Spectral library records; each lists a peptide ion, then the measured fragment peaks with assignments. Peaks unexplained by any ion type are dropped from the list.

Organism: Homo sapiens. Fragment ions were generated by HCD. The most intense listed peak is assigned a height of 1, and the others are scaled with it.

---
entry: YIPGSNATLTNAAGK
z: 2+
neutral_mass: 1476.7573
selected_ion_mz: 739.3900
mz: [129.103, 136.076, 147.114, 155.082, 204.135, 242.114, 249.161, 275.172, 277.155, 346.210, 356.157, 427.194, 460.254, 528.245, 561.302, 592.309, 601.314, 674.386, 775.432, 846.470, 960.505, 1047.549, 1104.568, 1201.623]
intensity: [0.045, 0.227, 0.031, 0.068, 0.084, 0.052, 0.280, 0.061, 0.048, 0.031, 0.061, 0.066, 0.040, 0.023, 0.111, 0.168, 1.000, 0.092, 0.205, 0.092, 0.049, 0.076, 0.115, 0.279]
annotation: ["y1-H2O", "imm Y", "y1", "int(PG)", "y2", "int(PGS)", "a2", "y3", "b2", "y4", "int(PGSN)", "int(PGSNA)", "y5", "int(PGSNAT)", "y6", "y13-H2O++", "y13++", "y7", "y8", "y9", "y10", "y11", "y12", "y13"]
Estimated confidence: 0.99

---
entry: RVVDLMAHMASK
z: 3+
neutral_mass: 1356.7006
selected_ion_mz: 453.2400
mz: [110.071, 129.102, 130.086, 147.113, 181.109, 209.103, 216.134, 234.144, 256.176, 269.106, 287.144, 305.181, 322.662, 340.143, 355.244, 411.178, 427.175, 436.222, 461.749, 470.271, 527.269, 555.270, 562.788, 573.280, 583.355, 644.317, 686.399, 714.395, 757.441, 775.357, 785.432, 922.490]
intensity: [0.414, 0.195, 0.115, 0.091, 0.035, 0.109, 0.060, 0.118, 0.033, 0.136, 0.135, 0.128, 0.070, 0.228, 0.059, 0.060, 0.032, 0.249, 0.306, 1.000, 0.087, 0.038, 0.044, 0.161, 0.605, 0.225, 0.071, 0.273, 0.143, 0.068, 0.413, 0.038]
annotation: ["imm H", "y1-H2O", "y1-NH3", "y1", "int(AH-CO)", "int(AH)", "y2-H2O", "y2", "b2", "int(HM)", "y5++", "y3", "y6++", "int(MAH)", "b3", "int(AHMA)", "int(HMAS)", "y4", "b8++", "b4", "b9++", "y5-H2O", "b10++", "y5", "b5", "y6", "a6", "b6", "a7", "y7", "b7", "b8"]
Estimated confidence: 0.99